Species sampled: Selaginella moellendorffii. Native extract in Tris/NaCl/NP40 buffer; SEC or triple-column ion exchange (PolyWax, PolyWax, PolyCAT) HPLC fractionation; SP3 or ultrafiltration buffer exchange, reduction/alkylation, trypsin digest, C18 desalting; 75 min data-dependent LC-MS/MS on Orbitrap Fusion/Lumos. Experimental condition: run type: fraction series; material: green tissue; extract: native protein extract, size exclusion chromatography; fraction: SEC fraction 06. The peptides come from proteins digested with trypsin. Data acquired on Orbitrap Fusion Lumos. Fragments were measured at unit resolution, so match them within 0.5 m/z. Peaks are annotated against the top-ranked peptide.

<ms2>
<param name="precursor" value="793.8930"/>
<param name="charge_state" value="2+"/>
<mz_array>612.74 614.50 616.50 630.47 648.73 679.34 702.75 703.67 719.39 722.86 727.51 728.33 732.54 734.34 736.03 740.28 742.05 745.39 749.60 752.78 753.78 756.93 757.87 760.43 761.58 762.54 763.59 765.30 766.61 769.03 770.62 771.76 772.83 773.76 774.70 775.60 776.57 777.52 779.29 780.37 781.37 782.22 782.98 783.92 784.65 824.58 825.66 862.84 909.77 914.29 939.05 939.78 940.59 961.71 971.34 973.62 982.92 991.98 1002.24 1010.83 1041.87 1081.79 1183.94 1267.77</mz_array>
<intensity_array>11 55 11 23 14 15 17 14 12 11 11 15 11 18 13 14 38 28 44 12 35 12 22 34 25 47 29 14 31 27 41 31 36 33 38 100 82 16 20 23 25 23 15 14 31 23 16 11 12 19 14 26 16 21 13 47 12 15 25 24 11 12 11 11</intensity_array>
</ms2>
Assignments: [(614.50, "y_6"), (727.51, "y_7 +I"), (824.58, "y_8 +P"), (939.78, "y_9 +D"), (1010.83, "y_10 +A"), (1081.79, "y_11 +A"), (973.62, "b_10"), (630.47, "b_7-H2O"), (940.59, "y_9 isotope")]
Candidate sequences:
#1 M[Oxidation]EGATAADPIPPVSSK | 0.90
Calculated monoisotopic mass: 1585.7658 Da
Intensity explained: 16%
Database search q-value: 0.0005
Taxon: Selaginella moellendorffii
Precursor neutral mass: 1585.771 Da
Order taken from the database: M1-T5, P11-K16